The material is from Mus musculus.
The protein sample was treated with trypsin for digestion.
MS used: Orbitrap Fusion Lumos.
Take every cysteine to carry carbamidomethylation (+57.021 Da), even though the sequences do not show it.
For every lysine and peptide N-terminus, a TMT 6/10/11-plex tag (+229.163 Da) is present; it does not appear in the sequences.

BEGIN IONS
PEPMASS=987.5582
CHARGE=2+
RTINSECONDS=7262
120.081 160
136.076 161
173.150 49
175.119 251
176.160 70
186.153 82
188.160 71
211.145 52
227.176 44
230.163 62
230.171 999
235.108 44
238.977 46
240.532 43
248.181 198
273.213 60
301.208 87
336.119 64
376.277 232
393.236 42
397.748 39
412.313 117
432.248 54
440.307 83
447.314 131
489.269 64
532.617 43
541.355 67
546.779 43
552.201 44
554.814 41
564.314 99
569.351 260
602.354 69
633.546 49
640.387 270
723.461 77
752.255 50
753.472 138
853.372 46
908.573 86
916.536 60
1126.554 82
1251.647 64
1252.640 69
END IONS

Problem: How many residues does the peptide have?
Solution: Residues: 13.

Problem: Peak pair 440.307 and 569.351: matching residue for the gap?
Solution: The separation is 129.044, consistent with glutamate (E) at residue mass 129.043.

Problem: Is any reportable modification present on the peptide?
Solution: No, none to report.

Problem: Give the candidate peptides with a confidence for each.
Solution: PLEALYGYDYLAK
How sure: confident
Other candidates: none close

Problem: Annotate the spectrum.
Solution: 136.076 = imm Y; 230.171 = whole tag; 336.119 = GYD internal; 376.277 = y1; 412.313 = a2; 440.307 = b2; 447.314 = y2; 541.355 = a3; 569.351 = b3; 640.387 = b4; 723.461 = y4; 753.472 = b5; 916.536 = b6; 1251.647 = b9; 1252.640 = b9+i